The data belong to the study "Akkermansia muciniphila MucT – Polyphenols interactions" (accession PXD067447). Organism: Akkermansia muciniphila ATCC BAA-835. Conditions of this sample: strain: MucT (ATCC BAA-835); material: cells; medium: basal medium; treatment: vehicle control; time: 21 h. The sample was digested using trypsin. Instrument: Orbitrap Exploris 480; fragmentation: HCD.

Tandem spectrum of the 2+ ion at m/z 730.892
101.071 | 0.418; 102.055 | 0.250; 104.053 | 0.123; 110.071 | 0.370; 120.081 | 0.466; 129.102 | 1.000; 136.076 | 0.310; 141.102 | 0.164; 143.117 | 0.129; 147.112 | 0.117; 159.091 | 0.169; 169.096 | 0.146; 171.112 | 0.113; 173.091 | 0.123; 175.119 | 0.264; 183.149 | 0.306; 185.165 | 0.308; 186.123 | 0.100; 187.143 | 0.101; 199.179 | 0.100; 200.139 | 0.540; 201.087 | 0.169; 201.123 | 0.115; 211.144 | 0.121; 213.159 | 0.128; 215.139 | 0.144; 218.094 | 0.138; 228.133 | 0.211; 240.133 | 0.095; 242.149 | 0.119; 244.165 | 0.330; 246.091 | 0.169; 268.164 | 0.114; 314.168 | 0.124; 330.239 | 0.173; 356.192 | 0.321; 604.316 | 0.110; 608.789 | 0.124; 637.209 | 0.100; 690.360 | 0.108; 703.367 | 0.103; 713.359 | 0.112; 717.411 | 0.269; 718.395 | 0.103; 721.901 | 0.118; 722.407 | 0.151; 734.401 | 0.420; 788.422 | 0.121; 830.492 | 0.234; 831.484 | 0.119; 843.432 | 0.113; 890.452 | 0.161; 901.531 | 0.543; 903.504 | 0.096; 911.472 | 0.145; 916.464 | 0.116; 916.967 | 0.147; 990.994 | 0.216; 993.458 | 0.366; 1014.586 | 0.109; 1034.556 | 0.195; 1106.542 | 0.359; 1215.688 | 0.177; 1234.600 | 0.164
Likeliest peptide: AC(pam)SNIAILNLMAR (fair, 75%) / other (speculative, 25%)
Peak identities:
ion	m/z
y1	175.119
y6	717.411
y7	830.492
y8	901.531
y11	1215.688
b2	246.091
a2	218.094
imm. M	104.053